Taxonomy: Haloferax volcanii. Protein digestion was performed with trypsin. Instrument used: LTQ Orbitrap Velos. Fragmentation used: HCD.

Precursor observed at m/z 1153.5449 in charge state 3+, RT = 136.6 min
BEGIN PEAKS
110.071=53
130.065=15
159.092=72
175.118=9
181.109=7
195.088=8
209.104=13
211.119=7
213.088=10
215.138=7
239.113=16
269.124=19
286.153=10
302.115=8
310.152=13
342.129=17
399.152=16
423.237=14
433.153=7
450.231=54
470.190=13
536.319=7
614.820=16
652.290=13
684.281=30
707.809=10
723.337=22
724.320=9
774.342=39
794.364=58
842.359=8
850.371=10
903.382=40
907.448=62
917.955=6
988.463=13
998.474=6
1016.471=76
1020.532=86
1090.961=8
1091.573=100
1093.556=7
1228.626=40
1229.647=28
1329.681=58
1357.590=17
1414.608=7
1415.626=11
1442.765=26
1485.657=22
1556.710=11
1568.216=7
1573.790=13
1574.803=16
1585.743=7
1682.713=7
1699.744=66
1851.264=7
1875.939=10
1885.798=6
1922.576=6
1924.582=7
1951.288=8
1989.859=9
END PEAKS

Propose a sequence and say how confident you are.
{"ERPEFDELPDEGAVDWMITHALLAASDSTSR": "99%"}

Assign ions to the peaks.
1091.573 = y11, 1020.532 = y10, 1016.471 = b8, 159.092 = imm(W), 1699.744 = b15, 907.448 = y9, 1329.681 = y13, 794.364 = y8, 450.231 = y4, 110.071 = imm(H), 1228.626 = y12, 903.382 = b7, 774.342 = b6, 1442.765 = y14, 723.337 = y7, 1485.657 = b13, 269.124 = b2-NH3, 1357.590 = b11, 342.129 = int PDE, 239.113 = int TH, 1574.803 = y15 M+1, 614.820 = y12^2+, 399.152 = int PDEG, 423.237 = int ITHA, 1573.790 = y15, 470.190 = int PDEGA, 209.104 = int HA, 310.152 = int THA, 652.290 = y6, 707.809 = b12^2+, 286.153 = b2, 850.371 = b15^2+, 213.088 = int PD, 175.118 = y1, 302.115 = int DW, 1414.608 = b12, 181.109 = int HA-CO, 1682.713 = b15-NH3, 215.138 = int IT, 433.153 = int DWM, 211.119 = int TH-CO, 998.474 = b8-H2O, 1885.798 = b16

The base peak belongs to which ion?
The signal at m/z 1091.573 is annotated y11: the last 11 residues (ALLAASDSTSR), charge 1+.

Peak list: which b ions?
b2, b6, b7, b8, b11, b12, b13, b15 and b16.